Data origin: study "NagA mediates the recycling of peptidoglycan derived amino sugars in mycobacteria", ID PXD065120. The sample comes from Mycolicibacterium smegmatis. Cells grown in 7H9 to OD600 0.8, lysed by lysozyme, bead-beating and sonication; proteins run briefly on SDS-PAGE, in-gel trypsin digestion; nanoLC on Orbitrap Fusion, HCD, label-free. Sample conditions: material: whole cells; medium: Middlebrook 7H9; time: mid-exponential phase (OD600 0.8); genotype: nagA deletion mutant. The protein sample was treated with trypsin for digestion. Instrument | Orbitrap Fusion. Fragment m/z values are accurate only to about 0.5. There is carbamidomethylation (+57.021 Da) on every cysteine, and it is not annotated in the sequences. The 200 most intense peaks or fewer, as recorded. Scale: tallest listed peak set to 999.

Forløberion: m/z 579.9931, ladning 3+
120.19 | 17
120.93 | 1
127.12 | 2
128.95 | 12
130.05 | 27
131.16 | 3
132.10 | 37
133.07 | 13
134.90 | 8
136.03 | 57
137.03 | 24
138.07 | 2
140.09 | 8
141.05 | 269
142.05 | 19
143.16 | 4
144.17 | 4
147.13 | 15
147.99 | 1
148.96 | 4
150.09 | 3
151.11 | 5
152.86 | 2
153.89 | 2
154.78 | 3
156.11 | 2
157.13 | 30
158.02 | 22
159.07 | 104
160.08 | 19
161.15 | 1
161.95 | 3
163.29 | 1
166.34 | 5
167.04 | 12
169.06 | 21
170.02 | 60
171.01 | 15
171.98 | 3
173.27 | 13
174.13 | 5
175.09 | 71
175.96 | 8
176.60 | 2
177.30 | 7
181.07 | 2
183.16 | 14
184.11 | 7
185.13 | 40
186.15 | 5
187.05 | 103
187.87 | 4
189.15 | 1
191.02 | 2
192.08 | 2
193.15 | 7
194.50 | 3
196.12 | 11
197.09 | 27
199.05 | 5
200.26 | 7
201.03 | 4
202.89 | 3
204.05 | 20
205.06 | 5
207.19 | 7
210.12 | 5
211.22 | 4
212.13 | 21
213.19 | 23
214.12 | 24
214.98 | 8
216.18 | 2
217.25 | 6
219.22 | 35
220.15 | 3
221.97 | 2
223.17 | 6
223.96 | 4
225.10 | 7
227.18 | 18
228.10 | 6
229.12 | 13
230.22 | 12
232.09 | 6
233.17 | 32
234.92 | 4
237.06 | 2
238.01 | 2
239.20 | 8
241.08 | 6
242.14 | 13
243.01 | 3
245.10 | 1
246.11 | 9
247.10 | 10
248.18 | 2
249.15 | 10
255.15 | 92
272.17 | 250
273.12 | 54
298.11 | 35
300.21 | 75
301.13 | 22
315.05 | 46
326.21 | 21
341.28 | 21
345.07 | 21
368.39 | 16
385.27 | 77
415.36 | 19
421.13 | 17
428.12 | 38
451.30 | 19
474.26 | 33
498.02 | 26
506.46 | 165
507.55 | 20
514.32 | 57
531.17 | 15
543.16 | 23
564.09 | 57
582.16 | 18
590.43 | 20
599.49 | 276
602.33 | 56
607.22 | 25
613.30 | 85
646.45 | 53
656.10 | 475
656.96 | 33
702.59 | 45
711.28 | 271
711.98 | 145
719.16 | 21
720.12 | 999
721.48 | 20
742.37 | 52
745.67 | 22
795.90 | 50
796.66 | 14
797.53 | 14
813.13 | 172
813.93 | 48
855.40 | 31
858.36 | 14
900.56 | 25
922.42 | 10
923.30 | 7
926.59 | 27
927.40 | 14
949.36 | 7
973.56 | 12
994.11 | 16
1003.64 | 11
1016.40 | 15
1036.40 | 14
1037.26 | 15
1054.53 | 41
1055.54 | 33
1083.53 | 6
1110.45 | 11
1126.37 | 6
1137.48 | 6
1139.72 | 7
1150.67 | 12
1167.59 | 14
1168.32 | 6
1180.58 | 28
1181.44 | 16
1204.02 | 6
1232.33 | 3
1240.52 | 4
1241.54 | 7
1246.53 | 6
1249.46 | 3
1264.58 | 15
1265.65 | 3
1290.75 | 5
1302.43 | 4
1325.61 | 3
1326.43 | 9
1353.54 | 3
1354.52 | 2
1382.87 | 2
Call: LWQIADRLEVEIPR
Probability: 0.99
Mods: none; Molecular formula: C79H128N22O22; Intensity explained: 54%; Bonds covered: 11 of 13; Residues whose order the peaks leave open: A5-D6, E9-V10
Fragment assignments:
157.13,y1-18
159.07,immonium W
175.09,y1
255.15,y2-17
272.17,y2
300.21,b2
385.27,y3
506.46,y8^2
514.32,y4
599.49,y10^2
613.30,y5 or b10^2
656.10,y11^2
711.28,y12-18^2 or y12-17^2
720.12,y12^2
742.37,y6
813.13,y13^2
855.40,y7
1180.58,y10-17
1181.44,y10-17+i